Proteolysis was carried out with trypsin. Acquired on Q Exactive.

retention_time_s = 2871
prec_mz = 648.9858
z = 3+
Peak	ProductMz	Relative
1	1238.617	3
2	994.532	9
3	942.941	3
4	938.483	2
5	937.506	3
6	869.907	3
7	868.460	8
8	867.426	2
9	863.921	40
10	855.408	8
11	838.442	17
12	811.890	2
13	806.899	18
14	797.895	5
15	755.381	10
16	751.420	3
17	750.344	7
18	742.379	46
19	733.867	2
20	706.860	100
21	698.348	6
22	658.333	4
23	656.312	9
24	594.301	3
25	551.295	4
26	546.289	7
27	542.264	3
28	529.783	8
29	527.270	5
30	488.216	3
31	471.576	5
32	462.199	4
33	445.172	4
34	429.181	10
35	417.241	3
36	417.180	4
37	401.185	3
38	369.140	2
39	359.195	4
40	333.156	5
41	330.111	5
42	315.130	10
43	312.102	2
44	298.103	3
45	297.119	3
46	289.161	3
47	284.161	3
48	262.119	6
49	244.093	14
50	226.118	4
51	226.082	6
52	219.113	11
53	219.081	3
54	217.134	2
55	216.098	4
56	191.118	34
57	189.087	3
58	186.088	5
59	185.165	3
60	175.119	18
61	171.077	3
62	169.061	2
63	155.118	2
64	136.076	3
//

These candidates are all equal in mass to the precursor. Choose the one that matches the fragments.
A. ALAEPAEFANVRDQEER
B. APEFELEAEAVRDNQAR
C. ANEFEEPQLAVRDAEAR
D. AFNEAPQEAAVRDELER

Candidate D: AFNEAPQEAAVRDELER.

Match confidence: high
Ion assignments: y1 (175.119) | a2 (191.118) | int NE-CO (216.098) | b2 (219.113) | int NE-H2O (226.082) | int PQ (226.118) | int NE (244.093) | int FN (262.119) | int NEA-H2O (297.119) | int NEA (315.130) | b3 (333.156) | y3 (417.241) | b4-NH3 (445.172) | b4 (462.199) | y9++ (529.783) | y4 (546.289) | y10++ (594.301) | y11++ (658.333) | y12-NH3++ (698.348) | y12++ (706.860) | y13-NH3++ (733.867) | y13++ (742.379) | y14-H2O++ (797.895) | y14++ (806.899) | y15-NH3++ (855.408) | y15++ (863.921)